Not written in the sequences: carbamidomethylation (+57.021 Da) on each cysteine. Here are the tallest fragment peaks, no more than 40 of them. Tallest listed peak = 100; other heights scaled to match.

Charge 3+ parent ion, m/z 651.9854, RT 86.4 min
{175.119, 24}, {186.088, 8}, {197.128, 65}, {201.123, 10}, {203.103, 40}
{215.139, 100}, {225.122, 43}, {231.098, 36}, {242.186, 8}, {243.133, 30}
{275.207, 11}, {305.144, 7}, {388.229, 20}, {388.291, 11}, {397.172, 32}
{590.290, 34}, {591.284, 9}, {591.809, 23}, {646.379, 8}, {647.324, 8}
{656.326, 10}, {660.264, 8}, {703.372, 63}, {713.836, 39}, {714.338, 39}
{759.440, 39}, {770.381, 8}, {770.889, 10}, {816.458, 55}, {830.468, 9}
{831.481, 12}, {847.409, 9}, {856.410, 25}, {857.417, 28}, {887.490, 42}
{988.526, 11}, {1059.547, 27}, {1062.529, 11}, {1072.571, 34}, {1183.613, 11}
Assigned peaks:
- a2, 215.139
- b2-H2O, 225.122
- y12++ isotope, 714.338
- y12++, 713.836
- b4-H2O, 397.172
- b2, 243.133
- y15++, 856.410
- y10++, 591.809
- y2, 275.207
- y8, 988.526
- y3, 388.291
- y13++ isotope, 770.889
- y11++, 656.326
- y15-H2O++, 847.409
- y13++, 770.381
- y5, 646.379
- y11-H2O++, 647.324
Best candidate: ELGDIDEGHNEVEELKK
Reliability: confident
Next best: none close
PTMs: none | Chemical formula: C82H132N22O33 | Mass error: +0.8 ppm | Backbone bonds with an ion: 9 of 16 | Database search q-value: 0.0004 | Measured neutral mass: 1952.934 Da

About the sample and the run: Derived from Pseudomonas aeruginosa PAO1. Protease used: trypsin. Instrument: Q Exactive.